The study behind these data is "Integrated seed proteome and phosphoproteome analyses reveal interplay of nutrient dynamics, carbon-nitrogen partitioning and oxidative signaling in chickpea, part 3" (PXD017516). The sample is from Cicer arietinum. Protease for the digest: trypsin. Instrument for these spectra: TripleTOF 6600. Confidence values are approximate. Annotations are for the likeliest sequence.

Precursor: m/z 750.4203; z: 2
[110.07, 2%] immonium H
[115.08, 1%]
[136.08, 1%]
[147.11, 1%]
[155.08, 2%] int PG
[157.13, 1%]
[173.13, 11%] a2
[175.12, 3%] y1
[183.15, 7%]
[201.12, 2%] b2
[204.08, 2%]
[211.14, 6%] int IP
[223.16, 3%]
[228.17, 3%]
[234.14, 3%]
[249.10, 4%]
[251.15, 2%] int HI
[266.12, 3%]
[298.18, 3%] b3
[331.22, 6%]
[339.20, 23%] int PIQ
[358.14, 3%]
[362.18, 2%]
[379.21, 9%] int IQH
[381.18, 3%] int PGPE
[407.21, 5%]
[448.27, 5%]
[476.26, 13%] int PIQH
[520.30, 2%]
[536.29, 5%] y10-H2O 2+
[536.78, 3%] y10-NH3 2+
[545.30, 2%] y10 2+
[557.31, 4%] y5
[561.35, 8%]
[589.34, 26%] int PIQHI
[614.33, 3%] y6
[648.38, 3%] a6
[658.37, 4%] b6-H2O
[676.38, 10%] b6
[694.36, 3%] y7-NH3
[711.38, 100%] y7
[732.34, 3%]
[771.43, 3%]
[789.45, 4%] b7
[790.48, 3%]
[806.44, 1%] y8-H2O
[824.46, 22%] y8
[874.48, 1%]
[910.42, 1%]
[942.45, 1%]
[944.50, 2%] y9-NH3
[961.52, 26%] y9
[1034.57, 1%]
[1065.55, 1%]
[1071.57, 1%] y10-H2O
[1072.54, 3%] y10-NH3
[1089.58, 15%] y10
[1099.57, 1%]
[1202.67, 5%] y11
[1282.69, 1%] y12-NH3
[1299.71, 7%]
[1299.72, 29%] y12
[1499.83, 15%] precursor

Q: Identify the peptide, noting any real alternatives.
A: SIPIQHIPGPEGVR (near certain, 99%)

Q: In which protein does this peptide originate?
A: GDP-mannose 3,5-epimerase 2 (LOC101501356, A0A1S2XUG0), residues 290 to 303.

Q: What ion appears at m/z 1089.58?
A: The identity of the m/z 1089.58 peak is y10: the last 10 residues (QHIPGPEGVR), charge 1+.

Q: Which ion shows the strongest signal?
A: m/z 711.38 represents y7, namely the last 7 residues (PGPEGVR), charge 1+.